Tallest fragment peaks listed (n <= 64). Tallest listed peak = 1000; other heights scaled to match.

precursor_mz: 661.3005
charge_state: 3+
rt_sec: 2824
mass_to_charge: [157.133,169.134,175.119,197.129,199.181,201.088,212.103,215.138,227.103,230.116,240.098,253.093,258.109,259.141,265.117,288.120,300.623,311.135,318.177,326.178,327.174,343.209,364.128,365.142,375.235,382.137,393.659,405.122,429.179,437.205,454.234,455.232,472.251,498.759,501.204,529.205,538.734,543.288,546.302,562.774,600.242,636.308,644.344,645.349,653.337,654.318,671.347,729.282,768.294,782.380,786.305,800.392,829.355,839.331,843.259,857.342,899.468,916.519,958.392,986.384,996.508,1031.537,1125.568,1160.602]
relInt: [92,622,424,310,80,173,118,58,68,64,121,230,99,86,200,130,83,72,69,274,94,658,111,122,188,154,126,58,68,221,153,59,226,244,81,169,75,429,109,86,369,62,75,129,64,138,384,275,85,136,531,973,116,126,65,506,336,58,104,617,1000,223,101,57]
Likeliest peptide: HDEFAEGAEPVEQAEPAR
Match probability: 0.99
Modifications: none; Calculated monoisotopic mass: 1980.8813 Da; Error: -0.8 ppm; Share of listed intensity explained: 74%; Backbone bonds with an ion: 14 of 17; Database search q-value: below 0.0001; Residues the ladder does not order: H1-D2, P10-V11, P16-A17
Annotation:
mz,ion
169.13,internal PV-CO
175.12,y(1)
197.13,internal PV
201.09,internal AE
227.10,internal EP
230.12,internal EQ-CO
240.10,internal EQ-H2O
253.09,b(2)
258.11,internal EQ
300.62,b(5)(2+)
327.17,y(6)-H2O(2+)
343.21,y(3)
364.13,b(3)-H2O
365.14,b(6)(2+)
382.14,b(3)
393.66,b(7)(2+)
429.18,b(8)(2+)
472.25,y(4)
498.76,y(9)(2+)
529.21,b(4)
543.29,y(5)
600.24,b(5)
653.34,y(6)-H2O
654.32,y(6)-NH3
671.35,y(6)
729.28,b(6)
768.29,b(7)-H2O
782.38,y(7)-H2O
786.31,b(7)
800.39,y(7)
839.33,b(8)-H2O
857.34,b(8)
958.39,a(9)
986.38,b(9)
996.51,y(9)

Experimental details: This sample is of Cupriavidus metallidurans CH34 origin. The sample: medium: Tris-buffered mineral salt medium with sodium gluconate. The proteins were cleaved with trypsin. The instrument was Orbitrap Exploris 480, and the fragmentation method was HCD.